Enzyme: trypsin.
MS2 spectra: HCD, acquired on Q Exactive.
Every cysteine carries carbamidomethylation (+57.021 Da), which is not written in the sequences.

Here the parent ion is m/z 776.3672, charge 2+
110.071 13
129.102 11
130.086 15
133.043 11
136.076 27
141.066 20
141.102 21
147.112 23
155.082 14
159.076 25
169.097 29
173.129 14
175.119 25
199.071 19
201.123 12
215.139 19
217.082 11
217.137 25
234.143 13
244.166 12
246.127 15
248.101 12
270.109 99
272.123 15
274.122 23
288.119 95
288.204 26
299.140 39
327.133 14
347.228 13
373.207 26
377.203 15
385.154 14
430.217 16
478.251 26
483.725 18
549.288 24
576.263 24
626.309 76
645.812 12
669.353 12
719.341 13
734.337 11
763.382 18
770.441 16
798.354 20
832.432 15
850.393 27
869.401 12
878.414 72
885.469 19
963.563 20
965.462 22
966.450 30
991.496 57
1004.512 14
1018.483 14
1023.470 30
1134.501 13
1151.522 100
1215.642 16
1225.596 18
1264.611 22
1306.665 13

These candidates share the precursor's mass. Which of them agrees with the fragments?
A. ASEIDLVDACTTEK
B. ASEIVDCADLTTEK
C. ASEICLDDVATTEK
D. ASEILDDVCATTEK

C: ASEICLDDVATTEK.

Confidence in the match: very strong
Ions assigned: {"y10": 1151.522, "b3-H2O": 270.109, "b3": 288.119, "y8": 878.414, "y9": 991.496, "y4": 478.251, "internal VATT": 373.207, "b2": 159.076, "y5": 549.288, "y10^2+": 576.263, "internal IC": 274.122, "y1": 147.112, "y11": 1264.611, "b2-H2O": 141.066, "internal SE-H2O": 199.071, "y7": 763.382, "internal IC-CO": 246.127, "y3": 377.203, "y1-NH3": 130.086, "y10-NH3": 1134.501, "internal SE": 217.082, "y1-H2O": 129.102, "imm. C(cam)": 133.043}